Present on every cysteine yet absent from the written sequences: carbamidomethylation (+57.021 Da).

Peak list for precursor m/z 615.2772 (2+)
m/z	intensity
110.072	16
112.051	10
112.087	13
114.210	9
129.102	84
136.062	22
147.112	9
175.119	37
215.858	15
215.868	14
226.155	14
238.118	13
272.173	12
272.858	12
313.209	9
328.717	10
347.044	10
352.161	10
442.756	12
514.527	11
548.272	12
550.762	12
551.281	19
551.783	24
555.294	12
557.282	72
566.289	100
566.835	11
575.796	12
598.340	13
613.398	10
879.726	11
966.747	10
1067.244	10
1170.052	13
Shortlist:
* EWHLNPT(ph)PR (prob. 0.99)
Mods: phosphorylation on T7
Elemental formula: C52H77N16O17P
Explained intensity: 30%
Measured neutral mass: 1228.540 Da
Fragment matches: y1 = 175.12, y2 = 272.17, y8²⁺ = 550.76, b4 = 566.29, b4-H2O = 548.27, imm. H = 110.07, imm. R-NH3 = 112.09

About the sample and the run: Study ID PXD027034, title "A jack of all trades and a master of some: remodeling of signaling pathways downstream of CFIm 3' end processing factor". Derived from Homo sapiens. Recorded for this sample: material: cultured cells (cell line). Data acquired on Q Exactive HF.